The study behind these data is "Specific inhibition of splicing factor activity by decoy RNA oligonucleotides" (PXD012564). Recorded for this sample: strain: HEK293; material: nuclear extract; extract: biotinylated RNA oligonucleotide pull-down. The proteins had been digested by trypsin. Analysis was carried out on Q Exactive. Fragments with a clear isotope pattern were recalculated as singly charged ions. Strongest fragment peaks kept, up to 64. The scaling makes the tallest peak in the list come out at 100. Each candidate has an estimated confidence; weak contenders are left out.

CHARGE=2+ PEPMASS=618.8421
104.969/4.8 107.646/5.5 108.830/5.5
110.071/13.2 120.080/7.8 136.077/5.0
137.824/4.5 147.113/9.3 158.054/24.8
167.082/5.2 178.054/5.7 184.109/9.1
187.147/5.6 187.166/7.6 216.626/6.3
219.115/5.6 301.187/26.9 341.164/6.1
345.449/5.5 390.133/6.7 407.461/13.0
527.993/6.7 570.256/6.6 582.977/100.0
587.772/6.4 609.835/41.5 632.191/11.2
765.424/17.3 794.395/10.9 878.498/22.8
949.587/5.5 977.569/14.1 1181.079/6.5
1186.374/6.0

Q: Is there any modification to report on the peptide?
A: No, none to report.

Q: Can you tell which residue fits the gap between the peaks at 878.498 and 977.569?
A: The residue matching the gap of 99.071 is valine (V), residue mass 99.068.

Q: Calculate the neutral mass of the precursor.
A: M = (m/z − 1.00728) × 2 = 1235.670 Da.

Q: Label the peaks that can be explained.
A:
* 147.113 = y1 +K
* 301.187 = y3 +PG
* 765.424 = y7
* 878.498 = y8 +I
* 977.569 = y9 +V
* 341.164 = b3-H2O
* 570.256 = b5-NH3
* 609.835 = precursor-H2O++
* 110.071 = Imm-H

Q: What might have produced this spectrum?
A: QMVIDVLHPGK
Estimated probability: 99%

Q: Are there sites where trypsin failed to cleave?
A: None present.

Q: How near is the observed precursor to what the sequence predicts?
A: Expected m/z 618.8421; deviation 0.0 ppm.

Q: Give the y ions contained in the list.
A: y1, y3, y7, y8 and y9.

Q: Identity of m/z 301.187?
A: m/z 301.187 is due to y3, that is, the last 3 residues (PGK), charge 1+.